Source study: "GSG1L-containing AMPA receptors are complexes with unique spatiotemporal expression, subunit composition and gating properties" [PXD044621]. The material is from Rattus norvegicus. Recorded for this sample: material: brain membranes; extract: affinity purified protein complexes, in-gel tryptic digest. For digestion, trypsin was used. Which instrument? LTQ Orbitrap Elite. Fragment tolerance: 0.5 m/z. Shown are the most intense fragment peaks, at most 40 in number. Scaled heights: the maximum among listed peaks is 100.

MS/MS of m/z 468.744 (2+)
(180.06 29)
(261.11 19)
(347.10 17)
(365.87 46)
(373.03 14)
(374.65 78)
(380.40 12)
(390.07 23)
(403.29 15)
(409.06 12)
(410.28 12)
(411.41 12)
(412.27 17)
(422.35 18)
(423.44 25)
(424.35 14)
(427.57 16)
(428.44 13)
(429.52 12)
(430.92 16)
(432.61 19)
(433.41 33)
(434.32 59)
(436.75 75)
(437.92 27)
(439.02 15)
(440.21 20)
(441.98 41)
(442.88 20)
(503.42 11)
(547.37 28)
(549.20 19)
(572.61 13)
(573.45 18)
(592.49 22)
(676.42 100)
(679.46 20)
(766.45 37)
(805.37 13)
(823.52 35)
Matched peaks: y_3+ +ATR (347.10) | y_4+ +S (434.32) | y_5+ +L (547.37) | y_6+ +E (676.42) | y_7+ +M[Oxidation] (823.52) | y_7++ (412.27) | b_2+ +LM[Oxidation] (261.11) | b_3+ +E (390.07) | b_4+ +L (503.42) | y_7-H2O+ (805.37)
Top hit: LM[Oxidation]ELSATR, probability 99%
Modifications: oxidation on M2 | Calculated mass: 935.4746 Da | Intensity explained: 31% | Cleavages seen: 5 of 7 | Precursor neutral mass: 935.473 Da | Order taken from the database: A6-R8